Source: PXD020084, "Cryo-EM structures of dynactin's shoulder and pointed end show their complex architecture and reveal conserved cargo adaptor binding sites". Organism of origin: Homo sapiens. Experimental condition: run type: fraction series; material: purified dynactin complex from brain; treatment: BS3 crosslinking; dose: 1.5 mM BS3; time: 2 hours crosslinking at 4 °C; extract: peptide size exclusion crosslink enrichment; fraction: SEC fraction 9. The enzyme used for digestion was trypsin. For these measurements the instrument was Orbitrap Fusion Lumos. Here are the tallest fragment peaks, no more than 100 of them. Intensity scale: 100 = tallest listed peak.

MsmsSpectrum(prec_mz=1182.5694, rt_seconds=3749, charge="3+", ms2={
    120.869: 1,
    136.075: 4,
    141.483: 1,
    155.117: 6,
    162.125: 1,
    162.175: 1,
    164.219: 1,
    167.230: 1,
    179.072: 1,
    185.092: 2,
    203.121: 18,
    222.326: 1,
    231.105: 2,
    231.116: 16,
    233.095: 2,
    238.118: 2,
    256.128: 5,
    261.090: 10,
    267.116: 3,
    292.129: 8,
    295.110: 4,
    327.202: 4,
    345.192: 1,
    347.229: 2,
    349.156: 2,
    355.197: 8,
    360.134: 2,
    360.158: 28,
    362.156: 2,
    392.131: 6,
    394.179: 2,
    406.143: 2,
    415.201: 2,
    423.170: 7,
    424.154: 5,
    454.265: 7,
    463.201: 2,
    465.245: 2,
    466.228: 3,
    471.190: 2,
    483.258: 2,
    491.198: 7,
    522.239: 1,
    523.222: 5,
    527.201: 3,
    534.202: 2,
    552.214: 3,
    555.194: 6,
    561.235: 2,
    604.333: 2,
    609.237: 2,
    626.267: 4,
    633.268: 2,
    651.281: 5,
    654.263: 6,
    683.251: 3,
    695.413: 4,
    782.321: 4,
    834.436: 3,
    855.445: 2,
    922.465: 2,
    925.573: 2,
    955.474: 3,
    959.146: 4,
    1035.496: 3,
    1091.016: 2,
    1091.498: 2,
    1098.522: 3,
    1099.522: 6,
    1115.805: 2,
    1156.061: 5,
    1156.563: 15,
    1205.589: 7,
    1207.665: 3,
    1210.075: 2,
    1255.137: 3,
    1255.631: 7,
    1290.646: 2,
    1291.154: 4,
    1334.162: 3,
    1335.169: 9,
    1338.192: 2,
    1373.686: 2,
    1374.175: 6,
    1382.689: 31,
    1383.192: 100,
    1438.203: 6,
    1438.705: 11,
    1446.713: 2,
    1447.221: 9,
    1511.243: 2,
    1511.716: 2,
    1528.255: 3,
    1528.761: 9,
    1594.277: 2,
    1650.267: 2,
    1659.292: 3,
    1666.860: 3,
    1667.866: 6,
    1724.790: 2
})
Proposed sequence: VMEMYQPSAVVLQC(+57.02)GADSLSGDRLGC(+57.02)FNLTVK [0.99]
Mods: carbamidomethylation on C14 and carbamidomethylation on C26; Molecular formula: C151H245N41O49S4; Mass error: +1.2 ppm; Bond coverage: 16 of 31; Source protein: Histone deacetylase 2 (HDAC2, Q92769); Protein positions: 249-280; Taxon: Homo sapiens; Observed mass: 3544.686 Da
Peak annotations:
  136.075 Y immonium
  203.121 a_2
  231.116 b_2
  238.118 internal-PSA-18
  256.128 internal-PSA
  347.229 y_3
  355.197 internal-PSAV
  360.158 b_3
  392.131 internal-MEM
  406.143 internal-EMY-18
  423.170 internal-MYQ
  424.154 internal-EMY
  454.265 internal-PSAVV
  463.201 a_4
  491.198 b_4
  552.214 internal-EMYQ
  555.194 internal-MEMY
  604.333 y_10^2
  626.267 a_5
  654.263 b_5
  782.321 b_6
  955.474 y_18^2
  1035.496 y_19^2
  1091.016 y_20-17^2
  1099.522 y_20^2
  1156.061 y_21^2
  1156.563 y_21^2 13C
  1205.589 y_22^2
  1207.665 y_10
  1255.137 y_23^2
  1255.631 y_23^2 13C
  1290.646 y_24^2
  1291.154 y_24^2 13C
  1334.162 y_25^2
  1373.686 y_26-18^2
  1374.175 y_26-17^2
  1382.689 y_26^2
  1438.203 y_27-17^2
  1438.705 y_27-17^2 13C
  1446.713 y_27^2
  1528.255 y_28^2
  1528.761 y_28^2 13C
  1666.860 y_15